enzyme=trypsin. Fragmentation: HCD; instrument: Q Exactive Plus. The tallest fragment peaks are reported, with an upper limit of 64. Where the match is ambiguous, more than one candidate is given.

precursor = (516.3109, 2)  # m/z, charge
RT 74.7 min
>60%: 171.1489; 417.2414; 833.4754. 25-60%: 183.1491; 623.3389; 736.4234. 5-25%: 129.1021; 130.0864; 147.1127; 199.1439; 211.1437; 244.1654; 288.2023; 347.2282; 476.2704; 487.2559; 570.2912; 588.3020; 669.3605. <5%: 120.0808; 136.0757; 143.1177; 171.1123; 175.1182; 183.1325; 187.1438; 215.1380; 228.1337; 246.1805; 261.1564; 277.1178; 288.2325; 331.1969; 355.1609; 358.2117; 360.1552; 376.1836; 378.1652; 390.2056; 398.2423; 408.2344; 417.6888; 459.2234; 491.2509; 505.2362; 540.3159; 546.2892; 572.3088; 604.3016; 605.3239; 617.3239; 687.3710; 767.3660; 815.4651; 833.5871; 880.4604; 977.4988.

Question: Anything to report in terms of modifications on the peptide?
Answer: No reportable modification.

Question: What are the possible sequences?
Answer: VVPLFETVK 99%

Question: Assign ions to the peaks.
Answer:
* 147.11 = y1
* 246.18 = y2
* 347.23 = y3
* 476.27 = y4
* 623.34 = y5
* 736.42 = y6
* 833.48 = y7
* 417.24 = y7++
* 199.14 = b2
* 129.10 = y1-H2O
* 130.09 = y1-NH3
* 605.32 = y5-H2O
* 815.47 = y7-H2O
* 408.23 = y7-H2O++
* 171.15 = a2
* 183.15 = internal PL-CO
* 211.14 = internal PL
* 277.12 = internal FE
* 358.21 = internal PLF
* 360.16 = internal FET-H2O
* 378.17 = internal FET
* 487.26 = internal PLFE
* 491.25 = internal LFET
* 588.30 = internal PLFET
* 687.37 = internal PLFETV
* 120.08 = F immonium
Likely also present: AVVQVFEGTAGIDNK, 3+, precursor 516.61. Ions: b2 171.11, y2 261.16, y3 376.18, b4 398.24, y5 546.29, y6 617.32